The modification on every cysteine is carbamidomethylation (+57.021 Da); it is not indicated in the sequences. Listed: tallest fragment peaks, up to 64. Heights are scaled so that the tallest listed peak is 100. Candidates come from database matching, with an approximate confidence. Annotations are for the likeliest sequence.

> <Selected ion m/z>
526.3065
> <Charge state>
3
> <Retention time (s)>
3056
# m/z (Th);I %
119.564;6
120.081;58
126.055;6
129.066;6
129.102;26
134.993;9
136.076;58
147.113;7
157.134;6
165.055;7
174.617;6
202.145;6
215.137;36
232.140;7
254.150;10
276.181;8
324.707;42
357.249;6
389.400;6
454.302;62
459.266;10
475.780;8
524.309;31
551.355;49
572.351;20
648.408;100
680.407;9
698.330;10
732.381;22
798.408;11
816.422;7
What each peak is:
147.113 → y1
357.249 → y3
454.302 → y4
551.355 → y5
276.181 → y5^2+
648.408 → y6
324.707 → y6^2+
816.422 → b9
129.102 → y1-H2O
798.408 → b9-H2O
129.066 → int. AG
Likeliest peptide: TKNGIAGSSLPPPPIK
P(correct): 90%
Runners-up: n/a
Intensity explained: 49%
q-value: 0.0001
Protein match: YTH domain-containing family protein 2 (Ythdf2, Q91YT7)
Protein positions: 255-270
Precursor neutral mass: 1575.898 Da
Order not shown by the fragments: T1-S9, P14-I15

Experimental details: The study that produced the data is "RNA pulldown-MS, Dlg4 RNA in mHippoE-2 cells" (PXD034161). organism=Mus musculus. Enzymatic digestion was performed using trypsin. Data acquired on Q Exactive HF.